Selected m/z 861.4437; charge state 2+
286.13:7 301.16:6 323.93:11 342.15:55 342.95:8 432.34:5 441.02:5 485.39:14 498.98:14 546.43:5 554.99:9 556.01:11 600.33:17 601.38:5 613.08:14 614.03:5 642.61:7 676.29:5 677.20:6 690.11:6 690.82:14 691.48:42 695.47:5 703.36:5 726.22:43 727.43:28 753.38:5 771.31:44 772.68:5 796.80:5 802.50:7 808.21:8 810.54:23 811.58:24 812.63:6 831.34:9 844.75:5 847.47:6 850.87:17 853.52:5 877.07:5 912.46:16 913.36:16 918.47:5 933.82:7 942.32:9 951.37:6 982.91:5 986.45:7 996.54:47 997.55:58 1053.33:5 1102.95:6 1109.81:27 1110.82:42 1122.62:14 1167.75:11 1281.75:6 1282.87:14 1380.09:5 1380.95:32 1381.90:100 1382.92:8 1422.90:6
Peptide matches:
#1 (tmt)-AALDPLWLGDVC(cam)Y (confidence 0.99)
Mods: a TMT 6/10/11-plex tag on the N-terminus and carbamidomethylation on C12
Molecular formula: C77[13C]4H121N16[15N]O22S
Mass error: +1.8 ppm
Intensity explained: 34%
Bond coverage: 9 of 12
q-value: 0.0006
Protein match: Narbonolide/10-deoxymethynolide synthase PikA1 (PAPYR_8948, A0ABQ8U9J5)
Position in protein: 14128-14140
Measured neutral mass: 1720.873 Da
Fragment annotation:
m/z 342.15: y2+
m/z 996.54: b7+
m/z 726.22: y6+
m/z 1380.95: b11+
m/z 1109.81: b8+
m/z 810.54: b6+
m/z 600.33: b4+
m/z 912.46: y7+
m/z 1122.62: y9+
m/z 485.39: b3+
m/z 613.08: y5+
m/z 556.01: y4+
m/z 301.16: b1+
m/z 1281.75: b10+
m/z 614.03: y5+ isotope
m/z 601.38: b4+ isotope

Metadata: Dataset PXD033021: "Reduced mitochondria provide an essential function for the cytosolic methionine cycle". The sample was sourced from Paratrimastix pyriformis. Protease used: trypsin. The instrument was Orbitrap Fusion, and the fragmentation method was CID. Fragment m/z values are accurate only to about 0.5.